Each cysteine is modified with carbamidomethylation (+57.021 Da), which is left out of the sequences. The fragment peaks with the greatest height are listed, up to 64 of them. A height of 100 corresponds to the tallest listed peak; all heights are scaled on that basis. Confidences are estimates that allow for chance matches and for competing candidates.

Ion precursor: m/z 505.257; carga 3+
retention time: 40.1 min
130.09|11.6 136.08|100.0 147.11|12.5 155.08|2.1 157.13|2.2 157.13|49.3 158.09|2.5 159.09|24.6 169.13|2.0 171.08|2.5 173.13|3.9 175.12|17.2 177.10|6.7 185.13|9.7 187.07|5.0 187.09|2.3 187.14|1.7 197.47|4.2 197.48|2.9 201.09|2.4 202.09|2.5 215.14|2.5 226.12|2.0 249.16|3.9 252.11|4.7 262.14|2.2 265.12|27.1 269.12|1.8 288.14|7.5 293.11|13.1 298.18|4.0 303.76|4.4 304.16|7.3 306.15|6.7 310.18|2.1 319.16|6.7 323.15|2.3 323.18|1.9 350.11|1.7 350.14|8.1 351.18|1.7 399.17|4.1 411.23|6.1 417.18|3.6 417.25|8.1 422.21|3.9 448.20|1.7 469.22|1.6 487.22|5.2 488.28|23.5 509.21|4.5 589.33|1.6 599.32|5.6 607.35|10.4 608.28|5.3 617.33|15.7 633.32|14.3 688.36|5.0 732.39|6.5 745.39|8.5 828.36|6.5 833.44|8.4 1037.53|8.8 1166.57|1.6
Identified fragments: 130.09 is y1-NH3; 136.08 is imm(Y); 147.11 is y1; 157.13 is a2; 185.13 is b2; 187.07 is internal-EG; 262.14 is y2; 265.12 is internal-YE-CO; 288.14 is internal-GFT-H2O; 293.11 is internal-YE; 306.15 is internal-GFT; 319.16 is y3; 350.14 is internal-YEG; 448.20 is y4; 487.22 is y5-H2O; 633.32 is y6; 732.39 is y7; 833.44 is y8; 1037.53 is y10; 1166.57 is y11
Best candidate: ALYEGFTVKGEGDK - confident, 99%
Calculated mass: 1512.7460 Da
Cleavages seen: 10 of 13
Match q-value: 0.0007
Protein: Fibrinogen beta chain (FGB, F6PH38)
Species: Equus caballus
Neutral mass: 1512.749 Da
Order taken from the database: A1-L2, G5-F6, K9-G10

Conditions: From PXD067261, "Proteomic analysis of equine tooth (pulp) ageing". The sample under study is from Equus caballus. Recorded for this sample: material: dental pulp of cheek tooth; extract: guanidine hydrochloride extract. Digestion: trypsin. Acquisition was done on Q Exactive HF.